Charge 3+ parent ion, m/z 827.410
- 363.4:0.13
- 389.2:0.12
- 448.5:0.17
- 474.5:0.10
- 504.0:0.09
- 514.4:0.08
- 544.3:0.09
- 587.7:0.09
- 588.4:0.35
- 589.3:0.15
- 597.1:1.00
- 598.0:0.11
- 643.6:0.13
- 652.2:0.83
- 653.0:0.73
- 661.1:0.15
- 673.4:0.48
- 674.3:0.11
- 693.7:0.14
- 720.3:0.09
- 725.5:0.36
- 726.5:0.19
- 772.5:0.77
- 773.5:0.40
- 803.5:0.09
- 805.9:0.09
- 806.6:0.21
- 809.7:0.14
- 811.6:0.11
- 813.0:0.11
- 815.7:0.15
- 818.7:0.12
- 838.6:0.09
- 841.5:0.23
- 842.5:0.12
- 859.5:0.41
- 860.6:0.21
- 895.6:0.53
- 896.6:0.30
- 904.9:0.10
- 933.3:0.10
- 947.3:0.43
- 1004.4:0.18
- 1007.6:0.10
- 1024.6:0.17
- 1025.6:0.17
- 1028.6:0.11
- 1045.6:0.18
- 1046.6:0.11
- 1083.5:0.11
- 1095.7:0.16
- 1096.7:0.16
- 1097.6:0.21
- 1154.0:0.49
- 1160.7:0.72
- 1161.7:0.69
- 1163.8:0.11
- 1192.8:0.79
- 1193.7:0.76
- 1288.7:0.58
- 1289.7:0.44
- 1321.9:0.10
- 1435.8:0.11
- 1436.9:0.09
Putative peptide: (tmt)-ENAEVSWDQPAEGLHNWIR
Assignment confidence: confident
Mods: a TMT 6/10/11-plex tag on the N-terminus
Theoretical neutral mass: 2479.2083 Da
Share of listed intensity explained: 67%
Backbone bonds with an ion: 15 of 18
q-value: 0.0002
Precursor neutral mass: 2479.208 Da
Annotated peaks:
474.5  y3
588.4  y4
725.5  y5
363.4  y5^2+
838.6  y6
895.6  y7
448.5  y7^2+
1024.6  y8
1095.7  y9
1192.8  y10
597.1  y10^2+
661.1  y11^2+
1435.8  y12
811.6  y13^2+
904.9  y15^2+
544.3  b3
673.4  b4
772.5  b5
859.5  b6
1045.6  b7
1160.7  b8
1288.7  b9
693.7  b10^2+
947.3  b15^2+
1154.0  b18^2+
1007.6  y8-NH3
841.5  b6-H2O
1028.6  b7-NH3
813.0  b13-H2O^2+
1004.4  y17^2+ or b16^2+
589.3  y4 13C
674.3  b4 13C
726.5  y5 13C
773.5  b5 13C
860.6  b6 13C
896.6  y7 13C
1046.6  b7 13C
1289.7  b9 13C
1436.9  y12 13C

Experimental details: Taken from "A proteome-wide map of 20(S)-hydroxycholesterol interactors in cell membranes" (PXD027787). The specimen is from Mus musculus. Enzymatic digestion was performed using trypsin. Fragmentation = CID. Fragment masses are of low resolution, good to about 0.5 m/z.